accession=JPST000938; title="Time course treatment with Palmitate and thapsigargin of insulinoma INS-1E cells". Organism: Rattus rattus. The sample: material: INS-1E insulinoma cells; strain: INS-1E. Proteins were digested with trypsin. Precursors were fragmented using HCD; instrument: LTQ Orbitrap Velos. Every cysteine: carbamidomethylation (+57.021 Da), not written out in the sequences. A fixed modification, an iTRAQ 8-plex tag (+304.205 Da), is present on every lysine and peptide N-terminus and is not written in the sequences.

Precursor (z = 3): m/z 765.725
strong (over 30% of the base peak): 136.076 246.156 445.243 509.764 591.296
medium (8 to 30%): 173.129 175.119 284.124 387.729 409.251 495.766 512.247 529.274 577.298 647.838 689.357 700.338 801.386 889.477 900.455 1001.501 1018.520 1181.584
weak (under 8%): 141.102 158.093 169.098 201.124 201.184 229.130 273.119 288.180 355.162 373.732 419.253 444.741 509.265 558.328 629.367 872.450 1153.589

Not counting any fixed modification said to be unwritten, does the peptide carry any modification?
No, there is none to report.

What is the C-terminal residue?
It is arginine (R).

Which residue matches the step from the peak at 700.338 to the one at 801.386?
They sit 101.048 apart, and that matches threonine (T) (residue mass 101.048).

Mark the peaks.
136.076	Imm-Y
141.102	internal PA-CO
158.093	y1-NH3
169.098	internal PA
173.129	internal TV-CO
175.119	y1
201.124	internal TV
229.130	y2-NH3
246.156	y2
273.119	internal TGN
284.124	internal PAD
288.180	b2++
355.162	internal PADA
387.729	b4++
419.253	b1
445.243	b5++
509.764	b6++
512.247	y5-NH3
529.274	y5
558.328	b2-NH3
591.296	b7++
629.367	b3-NH3
647.838	b8++
689.357	b9-H2O++
700.338	y7
801.386	y8
872.450	b5-NH3
889.477	b5
900.455	y9
1001.501	y10
1018.520	b6
1153.589	a7
1181.584	b7

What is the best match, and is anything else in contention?
NRAQDEYLTVTGNPADAR, confident, 99%

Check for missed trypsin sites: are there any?
The number of missed sites is 1: after R2.

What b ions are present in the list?
b1, b2, b4, b5, b6, b7 and b8.

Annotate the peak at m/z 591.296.
m/z 591.296 corresponds to b7++, i.e. the first 7 residues (NRAQDEY), charge 2+.